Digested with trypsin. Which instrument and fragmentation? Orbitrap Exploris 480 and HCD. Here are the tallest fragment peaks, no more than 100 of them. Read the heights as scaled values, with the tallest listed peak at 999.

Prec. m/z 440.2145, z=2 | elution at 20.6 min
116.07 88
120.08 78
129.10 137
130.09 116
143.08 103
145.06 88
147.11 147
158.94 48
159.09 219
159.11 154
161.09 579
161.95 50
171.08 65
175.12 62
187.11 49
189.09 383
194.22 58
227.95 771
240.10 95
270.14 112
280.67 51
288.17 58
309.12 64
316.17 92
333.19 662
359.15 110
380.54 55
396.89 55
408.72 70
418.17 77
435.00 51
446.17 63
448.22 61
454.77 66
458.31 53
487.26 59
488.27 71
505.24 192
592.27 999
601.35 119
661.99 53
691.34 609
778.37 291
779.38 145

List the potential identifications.
TSVSGN[Deamidated]WK
ID confidence: confident

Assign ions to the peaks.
{"129.10": "y1-18", "130.09": "y1-17", "145.06": "internal SG", "147.11": "y1", "159.09": "immonium W", "159.11": "internal SV-28", "161.09": "a2", "171.08": "b2-18", "187.11": "internal SV", "189.09": "b2", "270.14": "b3-18", "316.17": "y2-17", "333.19": "y2", "446.17": "internal SGN[Deamidated]W", "448.22": "y3", "505.24": "y4", "592.27": "y5", "691.34": "y6", "778.37": "y7"}

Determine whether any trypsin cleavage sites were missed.
No site was missed.

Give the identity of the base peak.
m/z 592.27 is due to y5, that is, the last 5 residues (SGNWK), charge 1+.

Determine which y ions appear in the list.
y1, y2, y3, y4, y5, y6 and y7.